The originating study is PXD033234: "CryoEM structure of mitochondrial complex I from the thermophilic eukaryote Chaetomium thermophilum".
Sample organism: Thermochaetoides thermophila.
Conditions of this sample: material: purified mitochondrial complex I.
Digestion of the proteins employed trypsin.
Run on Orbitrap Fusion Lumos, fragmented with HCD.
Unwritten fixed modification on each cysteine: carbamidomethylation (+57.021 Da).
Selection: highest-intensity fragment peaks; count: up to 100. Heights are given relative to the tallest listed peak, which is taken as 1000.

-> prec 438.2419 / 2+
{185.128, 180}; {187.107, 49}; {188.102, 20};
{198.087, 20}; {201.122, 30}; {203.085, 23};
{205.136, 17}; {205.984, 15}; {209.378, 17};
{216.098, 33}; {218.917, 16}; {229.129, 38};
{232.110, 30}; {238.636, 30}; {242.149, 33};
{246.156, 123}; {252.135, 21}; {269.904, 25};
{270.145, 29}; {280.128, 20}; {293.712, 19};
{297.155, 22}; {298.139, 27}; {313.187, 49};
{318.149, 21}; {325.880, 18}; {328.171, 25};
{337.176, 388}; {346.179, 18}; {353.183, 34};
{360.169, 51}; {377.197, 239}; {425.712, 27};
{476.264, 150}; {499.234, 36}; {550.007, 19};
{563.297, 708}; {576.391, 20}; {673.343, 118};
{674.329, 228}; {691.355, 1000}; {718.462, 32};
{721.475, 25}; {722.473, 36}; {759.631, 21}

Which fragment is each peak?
{"y2": 246.156, "y3": 377.197, "y4": 476.264, "y4++": 238.636, "y5": 563.297, "y6": 691.355, "y6++": 346.179, "b2": 185.128, "b3": 313.187, "y2-NH3": 229.129, "y3-NH3": 360.169, "y6-H2O": 673.343, "y6-NH3": 674.329, "y6-H2O++": 337.176, "internal SV": 187.107, "internal QS-CO": 188.102, "internal QS-H2O": 198.087, "internal MA": 203.085, "internal QS": 216.098, "internal IQ": 242.149, "internal SVM": 318.149}

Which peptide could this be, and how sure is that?
1. AIQSVMAR (prob. 99%)

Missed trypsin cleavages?
It has none.